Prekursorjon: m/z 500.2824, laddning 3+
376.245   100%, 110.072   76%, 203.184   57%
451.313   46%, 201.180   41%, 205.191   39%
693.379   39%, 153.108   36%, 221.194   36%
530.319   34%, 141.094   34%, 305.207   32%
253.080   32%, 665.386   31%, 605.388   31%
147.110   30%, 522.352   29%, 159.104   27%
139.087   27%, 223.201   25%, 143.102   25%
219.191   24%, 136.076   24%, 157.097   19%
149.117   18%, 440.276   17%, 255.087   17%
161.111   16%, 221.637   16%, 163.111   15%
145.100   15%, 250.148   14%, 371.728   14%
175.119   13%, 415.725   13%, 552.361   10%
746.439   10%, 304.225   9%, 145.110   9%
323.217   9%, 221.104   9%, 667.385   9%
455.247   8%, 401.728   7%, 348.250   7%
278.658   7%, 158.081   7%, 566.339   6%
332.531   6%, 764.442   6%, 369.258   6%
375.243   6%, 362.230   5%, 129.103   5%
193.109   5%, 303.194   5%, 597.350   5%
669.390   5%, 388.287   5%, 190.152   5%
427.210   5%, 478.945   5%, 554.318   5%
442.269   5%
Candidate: [+304.2054]-APGYHM[+15.9949]AK[+304.2054] (prob. 0.99)
Mods: an iTRAQ 8-plex tag on the N-terminus, oxidation on M6 and an iTRAQ 8-plex tag on K8
Chemical formula: C53[13C]14H107N17[15N]2O17S
Monoisotopic mass: 1497.8223 Da
Mass error: +2.0 ppm
Bonds covered: 6 of 7
Neutral mass: 1497.825 Da
Peptide ends: one end was not made by the enzyme
Residues whose order the peaks leave open: P2-G3
What each peak is:
451.313 → y1
522.352 → y2
669.390 → y3
376.245 → b1
530.319 → b3
693.379 → b4
415.725 → b5^2
605.388 → y3-CH4SO
348.250 → a1
665.386 → a4
478.945 → precursor-CH4SO^3
110.072 → imm(H)
136.076 → imm(Y)
305.207 → intact tag

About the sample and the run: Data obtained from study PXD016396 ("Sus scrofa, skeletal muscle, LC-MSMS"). Sampled organism(s): Sus scrofa domesticus. Conditions of this sample: run type: fraction series; strain: Duroc x Landrace x Large White crossbred; material: longissimus dorsi skeletal muscle; multiplexed diets: control (1.31% lysine), lysine deficiency (0.83% lysine), lysine rescue, pooled reference; fraction: 14. The peptides result from digestion with trypsin. Instrument used: Orbitrap Fusion. Fragmentation used: HCD.